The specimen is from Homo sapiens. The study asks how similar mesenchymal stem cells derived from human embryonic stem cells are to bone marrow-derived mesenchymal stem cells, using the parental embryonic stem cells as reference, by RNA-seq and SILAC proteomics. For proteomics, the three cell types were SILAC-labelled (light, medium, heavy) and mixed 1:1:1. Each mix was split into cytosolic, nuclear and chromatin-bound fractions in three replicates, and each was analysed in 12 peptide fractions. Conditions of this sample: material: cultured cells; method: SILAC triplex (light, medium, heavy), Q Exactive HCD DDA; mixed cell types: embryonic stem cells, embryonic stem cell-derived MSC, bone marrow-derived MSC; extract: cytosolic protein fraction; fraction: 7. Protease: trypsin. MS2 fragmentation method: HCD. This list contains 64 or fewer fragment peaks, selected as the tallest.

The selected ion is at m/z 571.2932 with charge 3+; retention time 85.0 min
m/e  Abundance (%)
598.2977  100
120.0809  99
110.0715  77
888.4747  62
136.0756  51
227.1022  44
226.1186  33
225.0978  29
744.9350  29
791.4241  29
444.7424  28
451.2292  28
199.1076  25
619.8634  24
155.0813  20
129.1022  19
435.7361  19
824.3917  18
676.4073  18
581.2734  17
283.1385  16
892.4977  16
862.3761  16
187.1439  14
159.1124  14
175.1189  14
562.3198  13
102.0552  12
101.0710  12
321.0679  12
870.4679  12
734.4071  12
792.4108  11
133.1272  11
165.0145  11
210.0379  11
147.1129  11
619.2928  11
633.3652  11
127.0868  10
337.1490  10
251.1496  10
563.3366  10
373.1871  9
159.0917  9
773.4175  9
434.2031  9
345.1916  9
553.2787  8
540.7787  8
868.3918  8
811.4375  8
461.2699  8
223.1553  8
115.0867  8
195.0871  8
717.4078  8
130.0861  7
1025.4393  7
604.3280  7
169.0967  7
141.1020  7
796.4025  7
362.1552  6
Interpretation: PQGPAFPEPGTATGSGIK, high, 99%
Chemical formula: C76H118N20O25
Theoretical neutral mass: 1710.8577 Da
Share of listed intensity explained: 59%
From protein: Docking protein 1 (DOK1, Q99704)
Measured neutral mass: 1710.858 Da
Marked peaks: y1 +K at 147.11; y3++ +GI at 159.11; y5 +GS at 461.27; y6 +T at 562.32; y8 +TA at 734.41; y9 +G at 791.42; y10 +P at 888.47; y10++ at 444.74; b2 +PQ at 226.12; b3 +G at 283.14; b5 +PA at 451.23; b6 +F at 598.30; b8 +PE at 824.39; y1-H2O at 129.10; y1-NH3 at 130.09; y9-H2O at 773.42; y10-H2O at 870.47; y10-H2O++ at 435.74; b5-NH3 at 434.20; b6-NH3 at 581.27; a8 at 796.40; internal-GP-CO at 127.09; internal-PA-CO at 141.10; internal-GP at 155.08; internal-PA at 169.10; internal-PE-CO at 199.11; internal-PE at 227.10; internal-GPAF at 373.19; Q immonium at 101.07; E immonium at 102.06; F immonium at 120.08